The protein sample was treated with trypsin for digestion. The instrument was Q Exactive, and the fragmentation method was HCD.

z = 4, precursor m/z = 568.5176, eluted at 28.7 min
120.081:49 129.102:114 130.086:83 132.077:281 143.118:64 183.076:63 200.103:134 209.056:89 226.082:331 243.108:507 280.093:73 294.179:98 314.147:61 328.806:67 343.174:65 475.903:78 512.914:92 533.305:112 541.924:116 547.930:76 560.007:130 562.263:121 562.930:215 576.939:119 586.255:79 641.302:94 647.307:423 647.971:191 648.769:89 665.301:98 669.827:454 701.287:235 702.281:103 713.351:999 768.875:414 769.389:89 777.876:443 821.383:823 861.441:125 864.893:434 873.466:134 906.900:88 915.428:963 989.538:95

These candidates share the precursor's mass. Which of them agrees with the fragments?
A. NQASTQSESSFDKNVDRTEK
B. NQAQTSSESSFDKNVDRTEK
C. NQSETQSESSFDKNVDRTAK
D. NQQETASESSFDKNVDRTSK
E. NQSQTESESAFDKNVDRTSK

Choice B, NQAQTSSESSFDKNVDRTEK. Matching b and y ions: 11 for A, 14 for B, 2 for C, 1 for D and 2 for E.

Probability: 0.99
Labelled peaks: y12++ (713.35), y16++ (915.43), y14++ (821.38), b2 (243.11), y11++ (669.83), y13++ (777.88), y15++ (864.89), y13-H2O++ (768.88), b2-NH3 (226.08), int(QA) (200.10), y7 (861.44), y15+++ (576.94), y1-H2O (129.10), y4 (533.31), y8 (989.54), y16-NH3++ (906.90), y1-NH3 (130.09), y12+++ (475.90), y14+++ (547.93), b3 (314.15), imm. F (120.08)